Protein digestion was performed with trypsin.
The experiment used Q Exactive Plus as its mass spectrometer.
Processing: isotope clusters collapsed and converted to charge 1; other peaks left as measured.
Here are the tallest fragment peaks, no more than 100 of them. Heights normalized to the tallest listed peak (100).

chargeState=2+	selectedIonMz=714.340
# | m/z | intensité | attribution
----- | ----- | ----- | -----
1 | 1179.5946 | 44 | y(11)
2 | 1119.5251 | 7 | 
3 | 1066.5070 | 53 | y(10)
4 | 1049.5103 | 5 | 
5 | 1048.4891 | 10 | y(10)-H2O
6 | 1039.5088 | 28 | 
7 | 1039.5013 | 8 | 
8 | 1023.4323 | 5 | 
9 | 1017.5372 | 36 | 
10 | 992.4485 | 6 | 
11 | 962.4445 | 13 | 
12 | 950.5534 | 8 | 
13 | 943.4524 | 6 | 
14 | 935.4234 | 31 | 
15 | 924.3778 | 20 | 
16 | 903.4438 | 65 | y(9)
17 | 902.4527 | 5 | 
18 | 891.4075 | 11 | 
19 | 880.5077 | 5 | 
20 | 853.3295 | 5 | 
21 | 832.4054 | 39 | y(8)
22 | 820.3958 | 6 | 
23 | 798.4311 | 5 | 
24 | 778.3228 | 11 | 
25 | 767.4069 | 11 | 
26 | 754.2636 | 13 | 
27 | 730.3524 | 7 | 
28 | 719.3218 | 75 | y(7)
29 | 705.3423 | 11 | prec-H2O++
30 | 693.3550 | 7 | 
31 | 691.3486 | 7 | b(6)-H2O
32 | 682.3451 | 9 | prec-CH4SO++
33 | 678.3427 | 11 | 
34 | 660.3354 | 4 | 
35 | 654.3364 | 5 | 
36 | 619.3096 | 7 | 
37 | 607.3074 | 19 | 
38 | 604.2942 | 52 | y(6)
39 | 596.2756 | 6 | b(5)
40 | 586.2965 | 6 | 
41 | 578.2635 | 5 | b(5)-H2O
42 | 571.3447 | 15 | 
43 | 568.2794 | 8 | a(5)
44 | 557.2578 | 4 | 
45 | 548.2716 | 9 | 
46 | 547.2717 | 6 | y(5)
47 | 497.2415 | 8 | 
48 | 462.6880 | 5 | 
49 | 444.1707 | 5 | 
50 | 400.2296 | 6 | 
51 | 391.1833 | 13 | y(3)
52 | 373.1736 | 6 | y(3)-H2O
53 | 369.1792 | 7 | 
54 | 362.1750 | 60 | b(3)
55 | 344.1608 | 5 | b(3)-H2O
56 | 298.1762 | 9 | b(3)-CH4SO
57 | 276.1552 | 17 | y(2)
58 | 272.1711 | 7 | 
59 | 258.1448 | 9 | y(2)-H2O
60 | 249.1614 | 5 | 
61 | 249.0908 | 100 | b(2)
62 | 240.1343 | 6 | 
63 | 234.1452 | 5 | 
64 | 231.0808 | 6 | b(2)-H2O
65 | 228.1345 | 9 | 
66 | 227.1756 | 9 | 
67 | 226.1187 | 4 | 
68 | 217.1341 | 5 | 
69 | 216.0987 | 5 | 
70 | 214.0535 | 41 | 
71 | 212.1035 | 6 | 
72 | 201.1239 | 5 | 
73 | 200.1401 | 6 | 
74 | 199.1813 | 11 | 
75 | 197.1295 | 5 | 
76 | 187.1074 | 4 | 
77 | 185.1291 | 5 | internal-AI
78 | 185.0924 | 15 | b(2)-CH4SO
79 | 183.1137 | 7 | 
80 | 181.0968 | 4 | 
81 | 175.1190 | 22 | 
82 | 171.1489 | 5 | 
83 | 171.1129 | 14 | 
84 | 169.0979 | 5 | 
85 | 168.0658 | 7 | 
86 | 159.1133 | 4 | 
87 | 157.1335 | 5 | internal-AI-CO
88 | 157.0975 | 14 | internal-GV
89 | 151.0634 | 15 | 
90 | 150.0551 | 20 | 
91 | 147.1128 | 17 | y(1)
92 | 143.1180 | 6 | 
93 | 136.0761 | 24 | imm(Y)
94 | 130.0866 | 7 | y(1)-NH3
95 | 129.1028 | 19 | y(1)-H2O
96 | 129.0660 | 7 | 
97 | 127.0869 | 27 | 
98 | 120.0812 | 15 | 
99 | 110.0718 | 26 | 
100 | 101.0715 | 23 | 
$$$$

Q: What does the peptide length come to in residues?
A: Residue count: 13.

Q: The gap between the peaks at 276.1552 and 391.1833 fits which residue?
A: The gap is 115.0281, which matches aspartate (D), residue mass 115.0269.

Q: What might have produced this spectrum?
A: TM[Oxidation]LYAIN[Deamidated]GGVDEK (99%)

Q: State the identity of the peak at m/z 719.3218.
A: It is y(7) at m/z 719.3218: the last 7 residues (NGGVDEK), charge 1+.

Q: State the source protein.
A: Formate acetyltransferase (WP5S18C02_16880, A0A6S5JQE4), residues 442 to 454; the same sequence is also encoded elsewhere (other genes: 2).

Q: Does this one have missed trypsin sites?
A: Zero missed sites.

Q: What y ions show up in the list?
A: y1, y2, y3, y5, y6, y7, y8, y9, y10 and y11.